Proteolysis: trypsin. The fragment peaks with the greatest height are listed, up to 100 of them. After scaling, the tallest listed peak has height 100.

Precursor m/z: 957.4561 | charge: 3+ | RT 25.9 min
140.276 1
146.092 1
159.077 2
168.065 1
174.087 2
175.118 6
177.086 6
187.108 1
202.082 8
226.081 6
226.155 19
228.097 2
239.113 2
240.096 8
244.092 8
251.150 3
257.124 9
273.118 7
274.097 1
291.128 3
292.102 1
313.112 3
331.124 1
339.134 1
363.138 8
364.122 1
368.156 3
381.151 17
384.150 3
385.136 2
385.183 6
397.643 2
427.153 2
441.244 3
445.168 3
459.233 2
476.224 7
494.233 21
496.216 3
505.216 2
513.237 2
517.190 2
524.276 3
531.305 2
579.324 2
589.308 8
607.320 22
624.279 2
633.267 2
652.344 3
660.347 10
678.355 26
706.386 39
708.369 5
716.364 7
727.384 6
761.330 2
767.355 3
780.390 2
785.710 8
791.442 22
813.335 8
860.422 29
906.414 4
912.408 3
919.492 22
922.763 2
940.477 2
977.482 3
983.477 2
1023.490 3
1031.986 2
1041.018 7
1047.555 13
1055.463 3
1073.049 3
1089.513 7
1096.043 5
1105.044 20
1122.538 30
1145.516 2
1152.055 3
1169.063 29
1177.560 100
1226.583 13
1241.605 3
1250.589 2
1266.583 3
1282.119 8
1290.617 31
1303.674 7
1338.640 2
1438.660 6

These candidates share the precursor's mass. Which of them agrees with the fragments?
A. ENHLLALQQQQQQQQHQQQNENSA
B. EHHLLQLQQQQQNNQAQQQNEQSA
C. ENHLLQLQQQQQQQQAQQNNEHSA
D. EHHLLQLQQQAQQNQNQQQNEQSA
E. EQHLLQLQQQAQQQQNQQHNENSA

The answer is ENHLLALQQQQQQQQHQQQNENSA, option A. Matches among the b and y ions: 21 for A, 1 for B, 5 for C, 1 for D and 4 for E.

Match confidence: 99%
Ion assignments: 159.077: y2-H2O, 174.087: internal NS-CO, 177.086: y2, 202.082: internal NS, 226.081: b2-H2O, 239.113: b4-NH3(2+), 244.092: b2, 251.150: internal HL, 257.124: internal QQ, 273.118: y3-H2O, 291.128: y3, 313.112: internal ENS-H2O, 331.124: internal ENS, 363.138: b3-H2O, 364.122: b3-NH3, 381.151: b3, 385.183: internal QQQ, 441.244: internal ALQQ, 445.168: internal NENS, 476.224: b4-H2O, 494.233: b4, 513.237: internal QQQQ, 517.190: y5-NH3, 524.276: b9(2+), 579.324: a5, 589.308: b5-H2O, 607.320: b5, 652.344: b11(2+), 660.347: b6-H2O, 678.355: b6, 716.364: b12(2+), 780.390: b13(2+), 791.442: b7, 912.408: y15(2+), 919.492: b8, 1041.018: b17(2+), 1047.555: b9, 1055.463: y9, 1096.043: b18-H2O(2+), 1105.044: b18(2+), 1169.063: b19(2+), 1282.119: b21-NH3(2+), 1290.617: b21(2+), 1303.674: b11, 1338.640: b22-H2O(2+)